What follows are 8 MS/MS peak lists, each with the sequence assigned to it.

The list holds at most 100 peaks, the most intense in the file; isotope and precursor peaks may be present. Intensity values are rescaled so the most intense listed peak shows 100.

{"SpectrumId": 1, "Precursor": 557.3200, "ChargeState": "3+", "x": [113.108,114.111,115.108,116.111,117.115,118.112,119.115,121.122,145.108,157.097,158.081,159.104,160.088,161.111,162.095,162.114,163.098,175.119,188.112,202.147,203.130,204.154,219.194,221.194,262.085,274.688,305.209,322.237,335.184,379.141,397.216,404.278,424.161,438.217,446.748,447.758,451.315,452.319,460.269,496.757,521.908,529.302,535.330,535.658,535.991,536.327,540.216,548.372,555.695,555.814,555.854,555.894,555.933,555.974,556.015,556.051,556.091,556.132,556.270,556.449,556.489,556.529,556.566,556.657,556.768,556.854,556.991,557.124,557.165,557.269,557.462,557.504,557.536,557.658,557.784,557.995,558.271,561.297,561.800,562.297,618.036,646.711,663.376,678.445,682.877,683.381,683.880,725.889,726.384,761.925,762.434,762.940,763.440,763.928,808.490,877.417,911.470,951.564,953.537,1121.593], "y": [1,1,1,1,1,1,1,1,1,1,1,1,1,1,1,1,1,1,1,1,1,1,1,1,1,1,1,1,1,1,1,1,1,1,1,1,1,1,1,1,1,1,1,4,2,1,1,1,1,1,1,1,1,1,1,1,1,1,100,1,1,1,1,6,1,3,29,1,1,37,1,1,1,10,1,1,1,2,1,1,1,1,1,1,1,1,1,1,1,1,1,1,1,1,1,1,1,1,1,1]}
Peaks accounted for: 451.315 is y(1), 678.445 is y(3), 953.537 is y(5), 404.278 is b(1), 535.991 is p-CH4SO+++, 113.108 is reporter ion, 114.111 is reporter ion, 115.108 is reporter ion, 116.111 is reporter ion, 117.115 is reporter ion, 118.112 is reporter ion, 119.115 is reporter ion, 121.122 is reporter ion, 452.319 is y(1) M+1, 536.327 is p-CH4SO+++ M+1
Possible peptides:
1. [iTRAQ8plex]-VANQQM[Oxidation]NIK[iTRAQ8plex] [probable, 90%]

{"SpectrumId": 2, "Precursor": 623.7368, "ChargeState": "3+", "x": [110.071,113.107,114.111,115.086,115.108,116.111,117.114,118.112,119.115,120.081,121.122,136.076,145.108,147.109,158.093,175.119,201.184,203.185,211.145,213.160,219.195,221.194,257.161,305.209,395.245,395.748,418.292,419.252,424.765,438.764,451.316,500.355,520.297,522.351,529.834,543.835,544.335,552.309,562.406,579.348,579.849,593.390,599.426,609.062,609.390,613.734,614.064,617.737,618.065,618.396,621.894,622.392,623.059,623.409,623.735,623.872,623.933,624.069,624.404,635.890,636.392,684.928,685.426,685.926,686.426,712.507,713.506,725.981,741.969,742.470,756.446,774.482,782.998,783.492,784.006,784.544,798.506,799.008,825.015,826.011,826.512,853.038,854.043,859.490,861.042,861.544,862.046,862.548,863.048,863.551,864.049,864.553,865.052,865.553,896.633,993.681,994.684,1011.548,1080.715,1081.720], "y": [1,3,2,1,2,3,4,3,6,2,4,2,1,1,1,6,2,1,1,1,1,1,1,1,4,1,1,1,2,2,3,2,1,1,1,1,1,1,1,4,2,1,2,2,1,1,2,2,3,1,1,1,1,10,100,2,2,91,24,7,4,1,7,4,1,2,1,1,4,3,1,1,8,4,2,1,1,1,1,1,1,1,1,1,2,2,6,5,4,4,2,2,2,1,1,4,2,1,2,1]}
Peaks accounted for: 175.119 is y(1), 500.355 is y(4), 599.426 is y(5), 712.507 is y(6), 896.633 is y(8), 993.681 is y(9), 1080.715 is y(10), 725.981 is y(13)++, 419.252 is b(1), 520.297 is b(2), 395.245 is b(4)++, 438.764 is b(5)++, 543.835 is b(7)++, 579.348 is b(8)++, 635.890 is b(9)++, 685.426 is b(10)++, 741.969 is b(11)++, 798.506 is b(12)++, 158.093 is y(1)-NH3, 257.161 is y(2)-NH3, 859.490 is b(5)-NH3, 617.737 is p-H2O+++, 618.065 is p-NH3+++, 623.735 is p+++, 211.145 is int(PL), 213.160 is int(LV), 113.107 is reporter ion, 114.111 is reporter ion, 115.108 is reporter ion, 116.111 is reporter ion, 117.114 is reporter ion, 118.112 is reporter ion, 119.115 is reporter ion, 121.122 is reporter ion, 395.748 is b(4)++ M+1, 544.335 is b(7)++ M+1, 579.849 is b(8)++ M+1, 618.396 is p-NH3+++ M+1, 624.069 is p+++ M+1, 624.404 is p+++ M+2, 636.392 is b(9)++ M+1, 685.926 is b(10)++ M+1, 686.426 is b(10)++ M+2, 713.506 is y(6) M+1, 742.470 is b(11)++ M+1, 799.008 is b(12)++ M+1, 994.684 is y(9) M+1, 1081.720 is y(10) M+1
Possible peptides:
1. [iTRAQ8plex]-NTLRSPLALVLLVR [secure, 99%]

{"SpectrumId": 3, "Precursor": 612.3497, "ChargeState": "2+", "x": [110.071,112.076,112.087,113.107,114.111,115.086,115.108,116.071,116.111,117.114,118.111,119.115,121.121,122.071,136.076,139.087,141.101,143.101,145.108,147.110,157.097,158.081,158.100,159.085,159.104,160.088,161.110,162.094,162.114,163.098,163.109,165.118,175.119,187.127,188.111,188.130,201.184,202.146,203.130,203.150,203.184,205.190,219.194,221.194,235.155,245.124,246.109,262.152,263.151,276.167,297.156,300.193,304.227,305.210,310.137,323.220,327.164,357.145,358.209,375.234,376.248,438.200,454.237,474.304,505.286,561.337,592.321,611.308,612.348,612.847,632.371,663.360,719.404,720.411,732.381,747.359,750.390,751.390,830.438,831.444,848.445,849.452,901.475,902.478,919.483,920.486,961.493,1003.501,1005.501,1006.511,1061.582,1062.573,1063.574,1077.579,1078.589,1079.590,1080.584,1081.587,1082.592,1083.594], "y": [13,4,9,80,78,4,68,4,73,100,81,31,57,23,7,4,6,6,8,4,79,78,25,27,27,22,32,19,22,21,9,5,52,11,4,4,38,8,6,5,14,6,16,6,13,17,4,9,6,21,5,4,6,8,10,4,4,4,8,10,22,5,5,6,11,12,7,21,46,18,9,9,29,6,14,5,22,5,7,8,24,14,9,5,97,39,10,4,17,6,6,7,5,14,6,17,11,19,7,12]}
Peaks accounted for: 175.119 is y(1), 262.152 is y(2), 375.234 is y(3), 474.304 is y(4), 561.337 is y(5), 632.371 is y(6), 719.404 is y(7), 848.445 is y(8), 376.248 is b(1), 505.286 is b(2), 592.321 is b(3), 663.360 is b(4), 750.390 is b(5), 245.124 is y(2)-NH3, 358.209 is y(3)-NH3, 830.438 is y(8)-H2O, 732.381 is b(5)-H2O, 831.444 is b(6)-H2O, 612.348 is p++, 246.109 is int(SAS), 300.193 is int(SVL), 112.087 is imm(R-NH3), 305.210 is intact tag, 113.107 is reporter ion, 114.111 is reporter ion, 115.108 is reporter ion, 116.111 is reporter ion, 117.114 is reporter ion, 118.111 is reporter ion, 119.115 is reporter ion, 121.121 is reporter ion, 612.847 is p++ M+1, 720.411 is y(7) M+1, 751.390 is b(5) M+1, 849.452 is y(8) M+1
Possible peptides:
1. [iTRAQ8plex]-AESASVLSR [secure, 99%]

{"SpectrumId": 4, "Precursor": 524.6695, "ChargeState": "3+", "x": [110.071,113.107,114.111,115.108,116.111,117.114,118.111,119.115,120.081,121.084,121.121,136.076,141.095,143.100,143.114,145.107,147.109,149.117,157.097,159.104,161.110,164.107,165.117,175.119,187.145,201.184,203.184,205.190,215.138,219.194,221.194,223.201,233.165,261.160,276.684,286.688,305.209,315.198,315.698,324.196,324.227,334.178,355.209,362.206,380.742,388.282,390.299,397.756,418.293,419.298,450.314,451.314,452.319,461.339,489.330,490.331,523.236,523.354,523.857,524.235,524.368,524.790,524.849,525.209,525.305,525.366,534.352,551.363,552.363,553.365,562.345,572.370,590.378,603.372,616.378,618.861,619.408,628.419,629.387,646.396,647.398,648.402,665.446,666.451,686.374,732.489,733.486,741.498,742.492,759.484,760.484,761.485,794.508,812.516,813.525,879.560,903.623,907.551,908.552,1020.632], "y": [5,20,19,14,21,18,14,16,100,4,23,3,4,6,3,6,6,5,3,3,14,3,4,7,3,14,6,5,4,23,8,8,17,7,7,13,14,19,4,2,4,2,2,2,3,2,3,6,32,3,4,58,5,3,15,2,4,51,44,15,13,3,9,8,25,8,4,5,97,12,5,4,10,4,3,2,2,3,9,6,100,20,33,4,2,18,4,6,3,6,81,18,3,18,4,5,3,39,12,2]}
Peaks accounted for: 451.314 is y(1), 552.363 is y(2), 276.684 is y(2)++, 665.446 is y(3), 812.516 is y(4), 418.293 is b(1), 489.330 is b(2), 590.378 is b(3), 647.398 is b(4), 760.484 is b(5), 907.551 is b(6), 1020.632 is b(7), 534.352 is y(2)-H2O, 794.508 is y(4)-H2O, 397.756 is y(4)-H2O++, 572.370 is b(3)-H2O, 629.387 is b(4)-H2O, 390.299 is a(1), 461.339 is a(2), 619.408 is a(4), 732.489 is a(5), 879.560 is a(6), 215.138 is int(LT), 233.165 is int(IF-CO), 261.160 is int(IF), 362.206 is int(FLT), 305.209 is intact tag, 113.107 is reporter ion, 114.111 is reporter ion, 115.108 is reporter ion, 116.111 is reporter ion, 117.114 is reporter ion, 118.111 is reporter ion, 119.115 is reporter ion, 121.121 is reporter ion, 419.298 is b(1) M+1, 452.319 is y(1) M+1, 490.331 is b(2) M+1, 553.365 is y(2) M+1, 648.402 is b(4) M+1, 666.451 is y(3) M+1, 733.486 is a(5) M+1, 761.485 is b(5) M+1, 813.525 is y(4) M+1, 908.552 is b(6) M+1
Possible peptides:
1. [iTRAQ8plex]-LATGIFLTK[iTRAQ8plex] [secure, 99%]

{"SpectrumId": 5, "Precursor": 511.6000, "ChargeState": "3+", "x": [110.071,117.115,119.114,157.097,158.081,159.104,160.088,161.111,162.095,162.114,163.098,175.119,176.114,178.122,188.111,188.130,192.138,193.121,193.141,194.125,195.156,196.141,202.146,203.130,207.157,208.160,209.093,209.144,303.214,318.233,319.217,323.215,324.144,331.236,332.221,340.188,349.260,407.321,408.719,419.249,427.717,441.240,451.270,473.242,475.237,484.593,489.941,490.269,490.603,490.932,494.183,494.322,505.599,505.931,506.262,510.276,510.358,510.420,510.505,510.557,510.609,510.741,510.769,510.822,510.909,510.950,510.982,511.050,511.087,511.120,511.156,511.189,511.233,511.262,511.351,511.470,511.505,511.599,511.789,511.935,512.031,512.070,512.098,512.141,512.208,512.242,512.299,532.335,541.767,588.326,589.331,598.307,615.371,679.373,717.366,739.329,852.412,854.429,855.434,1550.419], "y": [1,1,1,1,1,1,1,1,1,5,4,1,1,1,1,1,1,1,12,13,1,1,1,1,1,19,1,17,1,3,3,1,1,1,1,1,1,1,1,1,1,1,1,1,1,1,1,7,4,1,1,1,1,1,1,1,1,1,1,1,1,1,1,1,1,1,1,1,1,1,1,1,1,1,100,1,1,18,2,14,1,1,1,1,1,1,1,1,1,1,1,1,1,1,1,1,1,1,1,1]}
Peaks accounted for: 175.119 is y(1), 451.270 is y(3), 588.326 is y(4), 717.366 is y(5), 854.429 is y(6), 427.717 is y(6)++, 419.249 is b(1), 532.335 is b(2), 679.373 is b(3), 408.719 is b(4)++, 473.242 is b(5)++, 541.767 is b(6)++, 598.307 is b(7)++, 490.269 is p-CH4SO+++, 505.599 is p-H2O+++, 505.931 is p-NH3+++, 511.599 is p+++, 110.071 is imm(H), 117.115 is reporter ion, 119.114 is reporter ion, 490.603 is p-CH4SO+++ M+1, 506.262 is p-NH3+++ M+1, 511.935 is p+++ M+1, 589.331 is y(4) M+1, 855.434 is y(6) M+1
Possible peptides:
1. [iTRAQ8plex]-NLM[Oxidation]HEHLYR [probable, 90%]

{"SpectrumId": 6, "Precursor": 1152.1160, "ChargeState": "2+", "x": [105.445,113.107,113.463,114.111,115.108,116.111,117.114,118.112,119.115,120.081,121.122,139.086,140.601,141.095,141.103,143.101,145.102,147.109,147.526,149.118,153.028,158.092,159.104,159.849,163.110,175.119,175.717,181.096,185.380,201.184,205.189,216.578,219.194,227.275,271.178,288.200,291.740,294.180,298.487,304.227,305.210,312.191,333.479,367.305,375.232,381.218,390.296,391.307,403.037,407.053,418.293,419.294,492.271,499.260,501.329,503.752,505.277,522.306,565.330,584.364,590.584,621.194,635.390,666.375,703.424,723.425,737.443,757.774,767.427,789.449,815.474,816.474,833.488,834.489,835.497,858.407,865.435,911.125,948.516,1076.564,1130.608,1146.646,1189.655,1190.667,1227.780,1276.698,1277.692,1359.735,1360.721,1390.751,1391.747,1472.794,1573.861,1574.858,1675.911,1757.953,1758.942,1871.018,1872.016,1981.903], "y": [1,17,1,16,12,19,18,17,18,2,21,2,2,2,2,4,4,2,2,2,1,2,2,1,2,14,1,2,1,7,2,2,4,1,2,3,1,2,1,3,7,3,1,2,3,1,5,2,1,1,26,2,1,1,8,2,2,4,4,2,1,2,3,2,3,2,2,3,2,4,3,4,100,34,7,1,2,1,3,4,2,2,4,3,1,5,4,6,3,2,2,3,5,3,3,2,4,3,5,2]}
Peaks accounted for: 175.119 is y(1), 288.200 is y(2), 375.232 is y(3), 522.306 is y(4), 635.390 is y(5), 833.488 is y(7), 948.516 is y(8), 1076.564 is y(9), 1189.655 is y(10), 1276.698 is y(11), 418.293 is b(1), 565.330 is b(2), 666.375 is b(3), 767.427 is b(4), 158.092 is y(1)-NH3, 271.178 is y(2)-NH3, 505.277 is y(4)-NH3, 815.474 is y(7)-H2O, 816.474 is y(7)-NH3, 1573.861 is y(14)-CH4SO, 703.424 is b(4)-CH4SO, 390.296 is a(1), 294.180 is int(PTL-H2O), 312.191 is int(PTL), 305.210 is intact tag, 113.107 is reporter ion, 114.111 is reporter ion, 115.108 is reporter ion, 116.111 is reporter ion, 117.114 is reporter ion, 118.112 is reporter ion, 119.115 is reporter ion, 121.122 is reporter ion, 419.294 is b(1) M+1, 834.489 is y(7) M+1, 835.497 is y(7) M+2, 1190.667 is y(10) M+1, 1277.692 is y(11) M+1, 1574.858 is y(14)-CH4SO M+1
Possible peptides:
1. [iTRAQ8plex]-LM[Oxidation]TTLM[Oxidation]SLQDPTLFSLR [secure, 99%]

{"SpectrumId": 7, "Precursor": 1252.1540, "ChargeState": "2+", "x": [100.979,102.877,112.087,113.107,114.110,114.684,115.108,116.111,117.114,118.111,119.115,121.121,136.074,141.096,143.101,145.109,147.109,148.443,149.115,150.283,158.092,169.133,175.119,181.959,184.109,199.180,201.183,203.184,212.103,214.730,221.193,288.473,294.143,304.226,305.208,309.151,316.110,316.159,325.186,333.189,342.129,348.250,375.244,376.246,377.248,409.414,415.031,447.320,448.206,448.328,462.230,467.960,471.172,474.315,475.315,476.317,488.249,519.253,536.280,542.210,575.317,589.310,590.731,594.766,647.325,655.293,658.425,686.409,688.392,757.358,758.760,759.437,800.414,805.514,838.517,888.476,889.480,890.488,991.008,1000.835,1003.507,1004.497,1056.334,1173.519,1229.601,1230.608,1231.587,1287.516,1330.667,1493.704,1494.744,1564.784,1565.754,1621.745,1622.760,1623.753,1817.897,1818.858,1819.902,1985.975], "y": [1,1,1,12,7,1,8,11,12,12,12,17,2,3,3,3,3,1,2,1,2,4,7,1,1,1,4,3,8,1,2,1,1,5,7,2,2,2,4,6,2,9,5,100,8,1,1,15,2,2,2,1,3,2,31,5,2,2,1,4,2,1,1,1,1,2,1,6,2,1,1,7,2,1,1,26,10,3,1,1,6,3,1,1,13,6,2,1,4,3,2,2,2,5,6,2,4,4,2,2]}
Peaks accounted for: 175.119 is y(1), 333.189 is y(3), 462.230 is y(4), 575.317 is y(5), 688.392 is y(6), 759.437 is y(7), 888.476 is y(8), 1003.507 is y(9), 1229.601 is y(11), 1330.667 is y(12), 1493.704 is y(13), 1621.745 is y(15), 1817.897 is y(17), 376.246 is b(1), 475.315 is b(2), 686.409 is b(4), 158.092 is y(1)-NH3, 316.159 is y(3)-NH3, 348.250 is a(1), 447.320 is a(2), 184.109 is int(PN-CO), 212.103 is int(PN), 325.186 is int(PVGA), 342.129 is int(PED), 471.172 is int(PEDE), 488.249 is int(PVGAY), 536.280 is int(PNPVGA), 542.210 is int(PEDEA), 655.293 is int(PEDEAL), 112.087 is imm(R-NH3), 136.074 is imm(Y), 113.107 is reporter ion, 114.110 is reporter ion, 115.108 is reporter ion, 116.111 is reporter ion, 117.114 is reporter ion, 118.111 is reporter ion, 119.115 is reporter ion, 121.121 is reporter ion, 377.248 is b(1) M+1, 476.317 is b(2) M+1, 889.480 is y(8) M+1, 890.488 is y(8) M+2, 1230.608 is y(11) M+1, 1622.760 is y(15) M+1, 1623.753 is y(15) M+2
Possible peptides:
1. [iTRAQ8plex]-AVPNPVGAYTPEDEALLESAR [secure, 99%]

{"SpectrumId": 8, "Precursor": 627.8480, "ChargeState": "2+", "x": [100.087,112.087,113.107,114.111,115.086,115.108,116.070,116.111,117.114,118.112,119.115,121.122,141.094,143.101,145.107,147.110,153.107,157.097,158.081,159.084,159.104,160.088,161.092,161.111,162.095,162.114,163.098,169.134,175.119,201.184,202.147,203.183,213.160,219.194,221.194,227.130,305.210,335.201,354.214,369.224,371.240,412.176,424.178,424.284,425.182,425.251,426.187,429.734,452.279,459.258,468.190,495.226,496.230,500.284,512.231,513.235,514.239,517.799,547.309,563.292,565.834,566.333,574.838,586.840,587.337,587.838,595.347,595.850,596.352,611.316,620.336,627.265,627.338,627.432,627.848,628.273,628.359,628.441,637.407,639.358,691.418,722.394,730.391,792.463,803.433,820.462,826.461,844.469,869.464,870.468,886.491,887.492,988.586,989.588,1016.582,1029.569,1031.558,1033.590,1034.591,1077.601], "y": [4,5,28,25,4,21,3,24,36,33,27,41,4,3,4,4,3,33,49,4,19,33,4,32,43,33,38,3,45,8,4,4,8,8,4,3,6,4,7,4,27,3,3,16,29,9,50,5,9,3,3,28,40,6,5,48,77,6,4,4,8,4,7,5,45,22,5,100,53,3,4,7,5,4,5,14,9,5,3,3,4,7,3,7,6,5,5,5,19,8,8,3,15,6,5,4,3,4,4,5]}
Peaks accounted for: 175.119 is y(1), 371.240 is y(3), 500.284 is y(4), 803.433 is y(6), 452.279 is b(1), 354.214 is y(3)-NH3, 639.358 is y(5)-NH3, 691.418 is b(3)-CH4SO, 820.462 is b(4)-CH4SO, 1016.582 is b(6)-CH4SO, 424.284 is a(1), 595.850 is p-CH4SO++, 627.848 is p++, 112.087 is imm(R-NH3), 113.107 is reporter ion, 114.111 is reporter ion, 115.108 is reporter ion, 116.111 is reporter ion, 117.114 is reporter ion, 118.112 is reporter ion, 119.115 is reporter ion, 121.122 is reporter ion, 596.352 is p-CH4SO++ M+1
Possible peptides:
1. [iTRAQ8plex]-FM[Oxidation]REPVR [probable, 90%]

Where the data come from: The sample is from Phaeodactylum tricornutum. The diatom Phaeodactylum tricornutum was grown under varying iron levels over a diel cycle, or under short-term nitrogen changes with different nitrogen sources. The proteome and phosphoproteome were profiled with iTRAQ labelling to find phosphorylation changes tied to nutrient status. Proteolysis: trypsin. Run on LTQ Orbitrap Velos.